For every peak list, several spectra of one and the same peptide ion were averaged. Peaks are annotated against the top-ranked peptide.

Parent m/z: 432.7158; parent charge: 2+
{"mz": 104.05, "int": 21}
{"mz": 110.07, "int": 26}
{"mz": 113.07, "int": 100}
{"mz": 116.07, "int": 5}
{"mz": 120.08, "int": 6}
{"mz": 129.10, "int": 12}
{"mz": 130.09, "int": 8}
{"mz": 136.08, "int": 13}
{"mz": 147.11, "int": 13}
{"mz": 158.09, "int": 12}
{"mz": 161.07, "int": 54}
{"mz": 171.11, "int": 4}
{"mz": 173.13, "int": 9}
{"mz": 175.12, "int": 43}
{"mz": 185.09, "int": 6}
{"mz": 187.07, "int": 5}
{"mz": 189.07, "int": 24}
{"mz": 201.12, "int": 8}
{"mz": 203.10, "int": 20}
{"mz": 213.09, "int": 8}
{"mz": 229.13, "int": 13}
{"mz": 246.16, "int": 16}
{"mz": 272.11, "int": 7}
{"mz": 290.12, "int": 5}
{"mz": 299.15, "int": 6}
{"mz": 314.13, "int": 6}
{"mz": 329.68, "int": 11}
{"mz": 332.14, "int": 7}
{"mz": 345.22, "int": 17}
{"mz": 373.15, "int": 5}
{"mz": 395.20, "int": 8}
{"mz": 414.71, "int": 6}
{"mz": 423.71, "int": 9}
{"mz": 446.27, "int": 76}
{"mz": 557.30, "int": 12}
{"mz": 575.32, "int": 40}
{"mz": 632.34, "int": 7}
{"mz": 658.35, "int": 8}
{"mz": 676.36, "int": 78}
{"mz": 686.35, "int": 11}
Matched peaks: 175.12 y1 +R, 246.16 y2 +A, 345.22 y3 +V, 446.27 y4 +T, 575.32 y5 +E, 676.36 y6 +T, 189.07 b2 +GM, 290.12 b3 +T, 158.09 y1-NH3, 229.13 y2-NH3, 557.30 y5-H2O, 658.35 y6-H2O, 329.68 y6-H2O++, 395.20 y7-H2O++, 272.11 b3-H2O, 161.07 a2, 423.71 precursor-H2O++, 171.11 int(VA), 173.13 int(TV-CO), 201.12 int(TV), 314.13 int(TET-H2O), 332.14 int(TET), 104.05 M immonium
Suggested sequence: GMTETVAR [99%]
PTMs: none
Residues the ladder does not order: G1-M2

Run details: The biological source of the sample is Escherichia coli. Fragment ions were generated by HCD.